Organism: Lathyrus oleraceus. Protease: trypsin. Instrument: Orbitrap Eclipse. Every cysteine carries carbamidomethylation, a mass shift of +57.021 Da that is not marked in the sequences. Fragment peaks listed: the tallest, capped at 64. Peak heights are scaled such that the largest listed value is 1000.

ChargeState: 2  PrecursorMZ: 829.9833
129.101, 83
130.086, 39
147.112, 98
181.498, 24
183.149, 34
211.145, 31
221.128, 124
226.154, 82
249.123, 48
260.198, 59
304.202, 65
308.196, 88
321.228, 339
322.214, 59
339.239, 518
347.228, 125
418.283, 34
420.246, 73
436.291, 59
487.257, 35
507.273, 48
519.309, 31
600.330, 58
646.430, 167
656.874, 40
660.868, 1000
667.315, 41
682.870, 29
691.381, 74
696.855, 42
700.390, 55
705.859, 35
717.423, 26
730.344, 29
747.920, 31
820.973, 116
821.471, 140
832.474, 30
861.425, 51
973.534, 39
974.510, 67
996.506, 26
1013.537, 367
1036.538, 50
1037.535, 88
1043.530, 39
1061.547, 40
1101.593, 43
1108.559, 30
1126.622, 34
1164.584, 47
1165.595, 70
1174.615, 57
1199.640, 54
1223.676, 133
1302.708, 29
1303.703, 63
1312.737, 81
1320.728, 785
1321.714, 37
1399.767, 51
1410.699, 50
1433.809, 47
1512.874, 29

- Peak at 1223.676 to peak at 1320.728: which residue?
  With a residue mass of 97.053, proline (P) matches the gap of 97.052.

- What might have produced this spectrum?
  1. KPIPPIPNNNNISIK (confident, 99%)

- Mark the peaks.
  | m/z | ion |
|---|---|
| 147.112 | y_1 +K |
| 260.198 | y_2 +I |
| 347.228 | y_3 +S |
| 1013.537 | y_9 |
| 507.273 | y_9^2+ |
| 1126.622 | y_10 +I |
| 1223.676 | y_11 +P |
| 1320.728 | y_12 +P |
| 660.868 | y_12^2+ |
| 1433.809 | y_13 +I |
| 226.154 | b_2 +KP |
| 339.239 | b_3 +I |
| 436.291 | b_4 +P |
| 646.430 | b_6 +PI |
| 600.330 | b_11^2+ |
| 1312.737 | b_12 +I |
| 656.874 | b_12^2+ |
| 1399.767 | b_13 +S |
| 700.390 | b_13^2+ |
| 129.101 | y_1-18 |
| 130.086 | y_1-17 |
| 996.506 | y_9-17 |
| 1302.708 | y_12-18 |
| 1303.703 | y_12-17 |
| 321.228 | b_3-18 |
| 322.214 | b_3-17 |
| 418.283 | b_4-18 |
| 691.381 | b_13-18^2+ |
| 747.920 | b_14-18^2+ |
| 820.973 | p-18^2+ |
| 821.471 | p-17^2+ |
| 183.149 | int PI-28 |
| 211.145 | int PI |
| 308.196 | int PIP |
| 667.315 | int PNNNNI |